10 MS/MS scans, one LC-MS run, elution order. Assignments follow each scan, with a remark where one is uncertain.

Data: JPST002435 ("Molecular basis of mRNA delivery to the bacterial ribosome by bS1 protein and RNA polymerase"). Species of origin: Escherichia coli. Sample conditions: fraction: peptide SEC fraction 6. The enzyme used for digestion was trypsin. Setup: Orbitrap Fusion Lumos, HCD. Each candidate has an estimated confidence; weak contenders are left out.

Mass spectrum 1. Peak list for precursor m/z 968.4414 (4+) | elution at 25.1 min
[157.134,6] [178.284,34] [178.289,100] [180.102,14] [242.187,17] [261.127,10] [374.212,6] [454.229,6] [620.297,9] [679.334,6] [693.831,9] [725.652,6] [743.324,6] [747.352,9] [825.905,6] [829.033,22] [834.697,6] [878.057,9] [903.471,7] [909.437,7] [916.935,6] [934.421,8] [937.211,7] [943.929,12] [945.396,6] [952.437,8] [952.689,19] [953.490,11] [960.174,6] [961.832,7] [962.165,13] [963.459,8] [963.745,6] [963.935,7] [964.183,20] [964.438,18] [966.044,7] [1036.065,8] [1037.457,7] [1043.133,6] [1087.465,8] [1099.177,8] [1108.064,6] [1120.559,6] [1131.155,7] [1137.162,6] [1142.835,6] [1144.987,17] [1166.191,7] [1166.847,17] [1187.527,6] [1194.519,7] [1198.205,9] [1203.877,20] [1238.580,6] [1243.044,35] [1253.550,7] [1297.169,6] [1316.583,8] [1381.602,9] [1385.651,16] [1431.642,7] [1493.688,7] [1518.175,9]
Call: LM(+15.99)LANGQHEVEFPVDQC(+57.02)MNFHADNLSLHENGMR at M+1
Est. probability: 90%
Protein match: L-serine dehydratase 2 (sdaB, P30744)
Protein positions: 96-128
Fragment ions: 261.127 -> b2; 374.212 -> b3; 743.324 -> y6; 747.352 -> y13^2+; 829.033 -> y21^3+; 878.057 -> y22^3+; 934.421 -> y16-H2O^2+; 963.935 -> prec-NH3^4+; 964.183 -> prec-NH3^4+ iso1; 964.438 -> prec-NH3^4+ iso2; 1043.133 -> b27^3+; 1087.465 -> y18^2+; 1144.987 -> y19^2+; 1166.191 -> y30^3+; 1194.519 -> y20^2+; 1203.877 -> y31^3+; 1238.580 -> b11; 1243.044 -> y21^2+; 1316.583 -> y22^2+; 1385.651 -> b12; 1493.688 -> y13

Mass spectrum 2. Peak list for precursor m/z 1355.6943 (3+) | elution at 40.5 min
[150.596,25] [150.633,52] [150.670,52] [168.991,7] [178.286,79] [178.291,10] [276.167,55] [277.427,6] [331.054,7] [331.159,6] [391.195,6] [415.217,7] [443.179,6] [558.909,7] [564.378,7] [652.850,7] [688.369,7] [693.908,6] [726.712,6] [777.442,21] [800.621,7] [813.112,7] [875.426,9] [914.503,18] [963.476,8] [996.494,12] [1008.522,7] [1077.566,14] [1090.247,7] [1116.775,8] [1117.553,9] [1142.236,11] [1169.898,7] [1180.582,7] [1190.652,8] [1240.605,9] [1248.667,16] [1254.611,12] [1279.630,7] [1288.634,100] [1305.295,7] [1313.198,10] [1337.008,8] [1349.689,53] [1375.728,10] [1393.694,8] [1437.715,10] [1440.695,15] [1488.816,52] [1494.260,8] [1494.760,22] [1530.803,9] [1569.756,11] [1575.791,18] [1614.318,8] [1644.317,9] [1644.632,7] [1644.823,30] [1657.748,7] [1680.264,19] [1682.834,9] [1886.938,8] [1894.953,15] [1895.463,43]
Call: LLWLNHHYINALPPEYVATHLQWHIEQENIDTR at M+1
Est. probability: 90%
Protein match: Glutamate--tRNA ligase (gltX, Q8XBN2)
Protein positions: 303-335
Fragment ions: 276.167 -> y2; 391.195 -> y3; 652.850 -> b10^2+; 688.369 -> b11^2+; 777.442 -> b6; 875.426 -> y7; 914.503 -> b7; 1077.566 -> b8; 1117.553 -> y9; 1190.652 -> b9; 1248.667 -> b21^2+; 1254.611 -> y10; 1279.630 -> y21-H2O^2+; 1288.634 -> y21^2+; 1349.689 -> prec-NH3^3+; 1375.728 -> b11; 1437.715 -> y24^2+; 1440.695 -> y11; 1488.816 -> b12; 1494.260 -> y25^2+; 1494.760 -> y25^2+ iso1; 1530.803 -> b25^2+; 1575.791 -> y26^2+; 1644.317 -> y27^2+; 1644.823 -> y27^2+ iso1; 1894.953 -> b31^2+; 1895.463 -> b31^2+ iso1

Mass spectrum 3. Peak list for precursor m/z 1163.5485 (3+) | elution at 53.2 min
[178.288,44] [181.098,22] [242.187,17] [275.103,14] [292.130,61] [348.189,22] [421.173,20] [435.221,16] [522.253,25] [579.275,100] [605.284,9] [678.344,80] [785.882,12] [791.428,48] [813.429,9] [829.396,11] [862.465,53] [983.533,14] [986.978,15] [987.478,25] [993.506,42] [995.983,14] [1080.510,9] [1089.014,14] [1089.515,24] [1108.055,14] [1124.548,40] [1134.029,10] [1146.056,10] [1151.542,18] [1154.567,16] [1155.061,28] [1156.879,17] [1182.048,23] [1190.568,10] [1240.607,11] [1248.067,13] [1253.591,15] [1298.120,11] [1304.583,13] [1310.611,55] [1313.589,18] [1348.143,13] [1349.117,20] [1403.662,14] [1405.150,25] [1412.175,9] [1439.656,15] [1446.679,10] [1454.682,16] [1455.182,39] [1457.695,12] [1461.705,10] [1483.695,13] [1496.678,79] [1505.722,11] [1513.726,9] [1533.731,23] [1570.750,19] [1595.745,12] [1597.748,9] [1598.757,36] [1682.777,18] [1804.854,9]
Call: YQEGSVQTDVLHNVSFSVGEGEMMAIVGSSGSGK at M+2
Est. probability: 99%
Protein match: Lipoprotein-releasing system ATP-binding protein LolD (lolD, Q8X8E3)
Protein positions: 15-48
Fragment ions: 275.103 -> b2-NH3; 292.130 -> b2; 348.189 -> y4; 421.173 -> b3; 435.221 -> y5; 522.253 -> y6; 579.275 -> y7; 678.344 -> y8; 785.882 -> b14^2+; 791.428 -> y9; 829.396 -> b15^2+; 862.465 -> y10; 986.978 -> b18-H2O^2+; 987.478 -> b18-NH3^2+; 993.506 -> y11; 995.983 -> b18^2+; 1080.510 -> b20-NH3^2+; 1089.014 -> b20^2+; 1089.515 -> b20^2+ iso1; 1124.548 -> y12; 1134.029 -> y23^2+; 1156.879 -> prec-H2O^3+; 1182.048 -> b22^2+; 1190.568 -> y24^2+; 1253.591 -> y13; 1304.583 -> b24-NH3^2+; 1310.611 -> y14; 1348.143 -> y27^2+; 1403.662 -> y28-NH3^2+; 1405.150 -> b26^2+; 1412.175 -> y28^2+; 1439.656 -> y15; 1454.682 -> b27^2+; 1455.182 -> b27^2+ iso1; 1461.705 -> y29^2+; 1496.678 -> y16; 1533.731 -> y31^2+; 1570.750 -> b14; 1595.745 -> y17; 1682.777 -> y18; 1804.854 -> b16

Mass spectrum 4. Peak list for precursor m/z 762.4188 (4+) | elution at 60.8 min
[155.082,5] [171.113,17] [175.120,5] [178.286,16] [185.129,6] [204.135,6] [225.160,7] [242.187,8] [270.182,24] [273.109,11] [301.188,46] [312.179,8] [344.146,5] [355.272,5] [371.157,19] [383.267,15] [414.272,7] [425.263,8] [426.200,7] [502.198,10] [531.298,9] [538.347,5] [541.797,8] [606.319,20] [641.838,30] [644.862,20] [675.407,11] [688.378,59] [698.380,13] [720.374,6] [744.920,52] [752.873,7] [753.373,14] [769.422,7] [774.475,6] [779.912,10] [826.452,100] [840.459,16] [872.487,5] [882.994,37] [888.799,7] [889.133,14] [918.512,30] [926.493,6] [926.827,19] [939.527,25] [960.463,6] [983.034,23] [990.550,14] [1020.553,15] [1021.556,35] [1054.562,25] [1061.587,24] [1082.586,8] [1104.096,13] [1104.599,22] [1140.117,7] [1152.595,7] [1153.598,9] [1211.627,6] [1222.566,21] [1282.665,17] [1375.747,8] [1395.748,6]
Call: VAVIGGGNTAVE(+14.02)EALYLSNIASEVHLIHR
Est. probability: 90%
Protein match: Thioredoxin reductase (trxB, P0A9P5)
Protein positions: 149-177
Fragment ions: 171.113 -> b2; 175.120 -> y1; 185.129 -> int. AL; 242.187 -> a3; 270.182 -> b3; 273.109 -> int. E(+14.02)E; 312.179 -> y2; 344.146 -> int. E(+14.02)EA; 355.272 -> a4; 383.267 -> b4; 425.263 -> y3; 531.298 -> y9^2+; 538.347 -> y4; 644.862 -> y11^2+; 675.407 -> y5; 688.378 -> y12^2+; 744.920 -> y13^2+; 769.422 -> b9; 774.475 -> y6; 826.452 -> y14^2+; 840.459 -> b10; 882.994 -> y15^2+; 888.799 -> y25^3+; 889.133 -> y25^3+ iso1; 918.512 -> y16^2+; 926.493 -> y26^3+; 926.827 -> y26^3+ iso1; 939.527 -> b11; 983.034 -> y17^2+; 990.550 -> y8; 1054.562 -> y18^2+; 1061.587 -> y9; 1082.586 -> b12; 1104.096 -> y19^2+; 1104.599 -> y19^2+ iso1; 1211.627 -> b13; 1282.665 -> b14; 1375.747 -> y12; 1395.748 -> b15

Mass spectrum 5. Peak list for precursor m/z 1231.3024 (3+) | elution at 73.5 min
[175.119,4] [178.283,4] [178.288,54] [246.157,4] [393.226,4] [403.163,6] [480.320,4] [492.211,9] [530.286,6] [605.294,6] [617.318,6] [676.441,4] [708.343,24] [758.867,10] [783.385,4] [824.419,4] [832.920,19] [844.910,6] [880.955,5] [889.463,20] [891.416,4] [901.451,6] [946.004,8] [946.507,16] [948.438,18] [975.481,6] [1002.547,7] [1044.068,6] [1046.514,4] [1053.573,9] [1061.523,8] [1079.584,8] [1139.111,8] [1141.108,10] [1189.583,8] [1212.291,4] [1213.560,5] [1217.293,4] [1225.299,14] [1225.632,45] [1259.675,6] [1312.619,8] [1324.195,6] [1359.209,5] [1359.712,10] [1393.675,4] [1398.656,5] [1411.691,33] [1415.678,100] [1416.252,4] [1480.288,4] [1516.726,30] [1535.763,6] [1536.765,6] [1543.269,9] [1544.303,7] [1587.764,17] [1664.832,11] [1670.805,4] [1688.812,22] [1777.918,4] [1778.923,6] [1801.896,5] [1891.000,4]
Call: EYQAIEQLAEHVPGVLLLTATPEQLGME(+14.02)SHFAR
Est. probability: 85%
Protein match: RNA polymerase-associated protein RapA (rapA, P60241)
Protein positions: 295-327
Fragment ions: 175.119 -> y1; 246.157 -> y2; 393.226 -> y3; 403.163 -> b3-H2O; 480.320 -> int. PGVLL; 492.211 -> b4; 530.286 -> y4; 605.294 -> b5; 617.318 -> y5; 708.343 -> y12^2+; 758.867 -> y13^2+; 783.385 -> b14^2+; 832.920 -> b15^2+; 844.910 -> y15^2+; 880.955 -> b16-NH3^2+; 889.463 -> b16^2+; 891.416 -> y7; 901.451 -> y16^2+; 946.004 -> b17^2+; 946.507 -> b17^2+ iso1; 948.438 -> y8; 975.481 -> b8; 1002.547 -> b18^2+; 1044.068 -> b19-H2O^2+; 1046.514 -> b9; 1061.523 -> y9; 1079.584 -> b20-H2O^2+; 1139.111 -> b21^2+; 1141.108 -> y21^2+; 1189.583 -> y10; 1225.299 -> prec-H2O^3+; 1225.632 -> prec-NH3^3+; 1312.619 -> b11; 1359.209 -> y25^2+; 1359.712 -> y25^2+ iso1; 1393.675 -> b12-H2O; 1398.656 -> y12-NH3; 1411.691 -> b12; 1415.678 -> y12; 1516.726 -> y13; 1544.303 -> y28^2+; 1587.764 -> y14; 1664.832 -> b15; 1670.805 -> y15-H2O; 1688.812 -> y15; 1777.918 -> b16; 1778.923 -> b16 iso1; 1801.896 -> y16; 1891.000 -> b17

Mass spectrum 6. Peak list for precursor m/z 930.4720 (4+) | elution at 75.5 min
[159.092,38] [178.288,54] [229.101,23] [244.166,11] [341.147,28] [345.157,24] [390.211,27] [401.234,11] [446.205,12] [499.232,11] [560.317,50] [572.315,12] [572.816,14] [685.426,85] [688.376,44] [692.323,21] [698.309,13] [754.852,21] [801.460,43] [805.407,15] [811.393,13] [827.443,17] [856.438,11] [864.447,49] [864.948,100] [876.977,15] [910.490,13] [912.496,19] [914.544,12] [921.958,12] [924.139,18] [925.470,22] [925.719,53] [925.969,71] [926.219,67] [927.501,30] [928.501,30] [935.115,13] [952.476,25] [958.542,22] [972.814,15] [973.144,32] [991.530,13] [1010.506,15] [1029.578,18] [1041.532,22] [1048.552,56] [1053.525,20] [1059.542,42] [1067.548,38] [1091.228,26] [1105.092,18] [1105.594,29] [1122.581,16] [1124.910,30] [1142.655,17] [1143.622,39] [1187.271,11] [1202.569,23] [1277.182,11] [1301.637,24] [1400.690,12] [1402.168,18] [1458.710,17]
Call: TGWTAFDEEKTELINQTVTC(+57.02)HIDLILQGLSQR at M+2
Est. probability: 98%
Protein match: HTH-type transcriptional dual regulator CecR (cecR, P0ACU0)
Protein positions: 190-221
Fragment ions: 159.092 -> imm W; 345.157 -> b3; 390.211 -> y3; 401.234 -> y7^2+; 446.205 -> b4; 499.232 -> b5-H2O; 560.317 -> y5; 688.376 -> y6; 698.309 -> b12^2+; 754.852 -> b13^2+; 801.460 -> y7; 811.393 -> b14^2+; 827.443 -> y14^2+; 876.977 -> y15^2+; 914.544 -> y8; 925.470 -> prec-H2O^4+; 925.719 -> prec-NH3^4+; 925.969 -> prec-NH3^4+ iso1; 926.219 -> prec-NH3^4+ iso2; 927.501 -> y16^2+; 935.115 -> b24^3+; 972.814 -> b25^3+; 973.144 -> b25^3+ iso1; 991.530 -> y17^2+; 1010.506 -> b26^3+; 1048.552 -> y18^2+; 1067.548 -> y27^3+; 1091.228 -> y28^3+; 1105.092 -> y19^2+; 1105.594 -> y19^2+ iso1; 1124.910 -> y29^3+; 1142.655 -> y10; 1402.168 -> b24^2+; 1458.710 -> b25^2+

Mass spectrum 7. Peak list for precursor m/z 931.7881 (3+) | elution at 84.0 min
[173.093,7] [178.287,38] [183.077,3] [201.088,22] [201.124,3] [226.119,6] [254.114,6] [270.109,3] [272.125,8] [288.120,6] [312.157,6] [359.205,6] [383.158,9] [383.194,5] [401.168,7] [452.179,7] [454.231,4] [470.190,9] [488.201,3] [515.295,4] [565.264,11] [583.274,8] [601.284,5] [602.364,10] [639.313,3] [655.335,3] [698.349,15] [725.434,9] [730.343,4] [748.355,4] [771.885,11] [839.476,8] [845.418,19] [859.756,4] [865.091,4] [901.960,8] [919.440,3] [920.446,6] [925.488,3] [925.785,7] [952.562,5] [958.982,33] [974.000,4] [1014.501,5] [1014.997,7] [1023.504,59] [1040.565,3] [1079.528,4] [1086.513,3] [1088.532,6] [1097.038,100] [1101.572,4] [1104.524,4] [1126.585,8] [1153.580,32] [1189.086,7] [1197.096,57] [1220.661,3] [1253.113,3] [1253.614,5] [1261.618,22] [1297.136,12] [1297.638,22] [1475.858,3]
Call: not identified

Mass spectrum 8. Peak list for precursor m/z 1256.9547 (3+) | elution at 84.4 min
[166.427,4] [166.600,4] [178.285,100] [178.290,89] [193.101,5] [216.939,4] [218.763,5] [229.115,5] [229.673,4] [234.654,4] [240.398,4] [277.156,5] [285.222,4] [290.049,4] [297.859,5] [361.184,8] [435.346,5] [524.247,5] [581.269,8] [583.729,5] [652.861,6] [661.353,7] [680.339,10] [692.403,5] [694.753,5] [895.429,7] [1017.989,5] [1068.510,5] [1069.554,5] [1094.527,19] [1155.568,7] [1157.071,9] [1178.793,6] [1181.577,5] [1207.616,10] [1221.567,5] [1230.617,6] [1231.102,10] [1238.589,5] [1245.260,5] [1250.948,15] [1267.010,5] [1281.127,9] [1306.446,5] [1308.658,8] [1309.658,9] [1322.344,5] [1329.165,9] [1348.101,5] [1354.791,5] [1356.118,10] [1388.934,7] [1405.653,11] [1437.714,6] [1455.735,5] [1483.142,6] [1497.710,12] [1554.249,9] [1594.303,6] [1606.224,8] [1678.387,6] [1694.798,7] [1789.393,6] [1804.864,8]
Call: YLLDGVIALVDAVHADEQM(+15.99)N(+0.98)QFTIAQSQVGYADR at M+1
Est. probability: 50%
Not ruled out: YLLDGVIALVDAVHADEQ(+0.98)M(+15.99)NQFTIAQSQVGYADR at M+1 20%; YLLDGVIALVDAVHADEQM(+15.99)NQ(+0.98)FTIAQSQVGYADR at M+1 15%
Protein match: Zinc chaperone YjiA (yjiA, P24203)
Protein positions: 121-154
Fragment ions (first sequence): 277.156 -> b2; 361.184 -> y3; 524.247 -> y4; 581.269 -> y5; 661.353 -> b6; 680.339 -> y6; 895.429 -> y8; 1094.527 -> y10; 1157.071 -> b21^2+; 1207.616 -> y11; 1250.948 -> prec-NH3^3+; 1281.127 -> b23^2+; 1308.658 -> y12; 1309.658 -> y12 iso1; 1329.165 -> b24-NH3^2+; 1356.118 -> y24^2+; 1405.653 -> y25^2+; 1437.714 -> y13-H2O; 1455.735 -> y13; 1497.710 -> y27^2+; 1554.249 -> y28^2+; 1594.303 -> b29^2+

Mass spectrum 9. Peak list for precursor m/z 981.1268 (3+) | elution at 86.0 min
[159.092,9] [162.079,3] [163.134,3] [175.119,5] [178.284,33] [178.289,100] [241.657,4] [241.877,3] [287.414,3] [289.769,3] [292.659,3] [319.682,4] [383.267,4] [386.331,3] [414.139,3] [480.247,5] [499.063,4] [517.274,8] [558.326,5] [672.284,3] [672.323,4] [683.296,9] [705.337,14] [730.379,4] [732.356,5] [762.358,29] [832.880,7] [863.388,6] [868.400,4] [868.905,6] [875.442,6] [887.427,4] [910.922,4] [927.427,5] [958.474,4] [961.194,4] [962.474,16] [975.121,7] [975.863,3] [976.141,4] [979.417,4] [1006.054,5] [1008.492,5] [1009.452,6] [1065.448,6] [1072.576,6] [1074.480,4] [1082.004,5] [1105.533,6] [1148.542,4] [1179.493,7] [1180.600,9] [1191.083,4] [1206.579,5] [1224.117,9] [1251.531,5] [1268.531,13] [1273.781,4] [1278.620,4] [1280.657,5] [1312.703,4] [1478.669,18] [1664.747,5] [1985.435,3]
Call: TPE(+14.02)YDELFSGDPIWATE(+14.02)SIGGMGLDGR
Est. probability: 15%
Not ruled out: TPEYDE(+14.02)LFSGDPIWATE(+14.02)SIGGMGLDGR 15%; TPEYD(+14.02)ELFSGDPIWATE(+14.02)SIGGMGLDGR 5%
Localization is not certain.
Fragment ions (first sequence): 159.092 -> imm W; 175.119 -> y1; 517.274 -> y5; 705.337 -> y7; 732.356 -> y14^2+; 762.358 -> y8; 875.442 -> y9; 962.474 -> y10; 975.121 -> prec-H2O^3+; 1009.452 -> b8; 1105.533 -> y11; 1206.579 -> y12; 1268.531 -> b11; 1478.669 -> b13; 1664.747 -> b14

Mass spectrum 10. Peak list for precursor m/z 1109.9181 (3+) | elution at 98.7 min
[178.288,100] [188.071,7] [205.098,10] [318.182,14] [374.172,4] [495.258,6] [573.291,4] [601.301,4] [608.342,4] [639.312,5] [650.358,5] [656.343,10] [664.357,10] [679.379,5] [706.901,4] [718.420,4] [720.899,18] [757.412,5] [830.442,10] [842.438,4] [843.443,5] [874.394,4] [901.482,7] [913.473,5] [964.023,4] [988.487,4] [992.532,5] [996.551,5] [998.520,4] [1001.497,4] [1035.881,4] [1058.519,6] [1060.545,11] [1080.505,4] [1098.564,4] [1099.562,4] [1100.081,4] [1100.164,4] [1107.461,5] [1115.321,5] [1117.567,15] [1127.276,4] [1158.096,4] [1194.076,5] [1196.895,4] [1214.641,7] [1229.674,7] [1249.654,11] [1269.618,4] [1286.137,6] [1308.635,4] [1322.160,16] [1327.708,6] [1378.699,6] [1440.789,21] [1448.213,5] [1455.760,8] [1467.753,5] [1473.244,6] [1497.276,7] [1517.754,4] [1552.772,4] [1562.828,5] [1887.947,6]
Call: KASQNAIEAFGPLLPEFLGGSADLAPSNLTLW
Est. probability: 90%
Protein match: Transketolase 1 (tktA, P27302)
Protein positions: 359-390
Peptide ends: one end was not made by the enzyme
Fragment ions: 205.098 -> y1; 318.182 -> y2; 374.172 -> int. PEF; 601.301 -> int. PEFLGG; 664.357 -> b13^2+; 720.899 -> b14^2+; 830.442 -> y7; 842.438 -> b8; 901.482 -> y8; 913.473 -> b9; 964.023 -> b18^2+; 992.532 -> b19^2+; 996.551 -> y9-H2O; 1060.545 -> b10; 1099.562 -> b11-H2O; 1100.081 -> b22^2+; 1117.567 -> b11; 1249.654 -> b25^2+; 1327.708 -> b13; 1440.789 -> b14; 1497.276 -> b30-NH3^2+; 1887.947 -> y18